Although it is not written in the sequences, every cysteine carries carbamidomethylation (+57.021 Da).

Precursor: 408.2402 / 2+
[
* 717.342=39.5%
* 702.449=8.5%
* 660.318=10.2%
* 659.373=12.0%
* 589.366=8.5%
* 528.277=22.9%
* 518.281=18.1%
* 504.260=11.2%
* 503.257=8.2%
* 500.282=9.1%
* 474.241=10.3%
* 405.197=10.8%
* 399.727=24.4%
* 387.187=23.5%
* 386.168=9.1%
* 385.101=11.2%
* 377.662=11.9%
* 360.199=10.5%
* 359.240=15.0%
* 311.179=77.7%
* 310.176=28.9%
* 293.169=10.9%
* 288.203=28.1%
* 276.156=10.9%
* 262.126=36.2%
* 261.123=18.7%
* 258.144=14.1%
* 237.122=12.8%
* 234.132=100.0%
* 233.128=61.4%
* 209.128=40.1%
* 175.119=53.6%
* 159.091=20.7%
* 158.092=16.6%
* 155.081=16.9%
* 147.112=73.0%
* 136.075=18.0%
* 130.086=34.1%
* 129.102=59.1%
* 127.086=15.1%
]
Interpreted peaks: y1+ 175.119, y2+ 288.203, y3+ 359.240, b2+ 258.144, b5+ 528.277, y1-NH3+ 158.092, a5+ 500.282, precursor-NH3++ 399.727
Matches:
#1 KEAQALR - 0.75
#2 KDGQVLR - 0.15
The fragments do not clearly separate these candidates.

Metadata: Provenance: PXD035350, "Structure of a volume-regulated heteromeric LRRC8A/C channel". The study's record names Homo sapiens and Mus musculus. Proteolysis was carried out with trypsin. The data come from Orbitrap Exploris 480.